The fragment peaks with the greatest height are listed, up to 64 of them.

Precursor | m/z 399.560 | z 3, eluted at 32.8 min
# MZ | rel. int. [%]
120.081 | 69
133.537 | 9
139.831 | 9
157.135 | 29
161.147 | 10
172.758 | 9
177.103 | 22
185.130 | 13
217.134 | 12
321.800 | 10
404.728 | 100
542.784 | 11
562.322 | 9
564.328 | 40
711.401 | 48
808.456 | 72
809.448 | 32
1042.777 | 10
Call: LAGFPFFNKR
Match confidence: 0.90
PTMs: none; Elemental formula: C59H85N15O12; Calculated mass: 1195.6502 Da; Matched intensity: 72%; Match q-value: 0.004; Protein match: CoB--CoM heterodisulfide reductase subunit C (SAMN02745219_00974, A0A1M6DMA6); Protein positions: 49-58; Precursor neutral mass: 1195.658 Da; Specificity: one end was not made by the enzyme
Fragment ions:
y4 564.328
y5 711.401
y6 808.456
y6++ 404.728
b2 185.130
a2 157.135
imm(F) 120.081

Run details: Biological source: Desulfofundulus sp. TPOSR. The sample: strain: TPOSR (DSM 110707); genome: GCF_011393055.1; material: cells; treatment: lactate (20 mM) as electron donor; time: mid-exponential phase. Digestion: trypsin. Peptides were fragmented with HCD and the spectra were recorded on Orbitrap Exploris 480.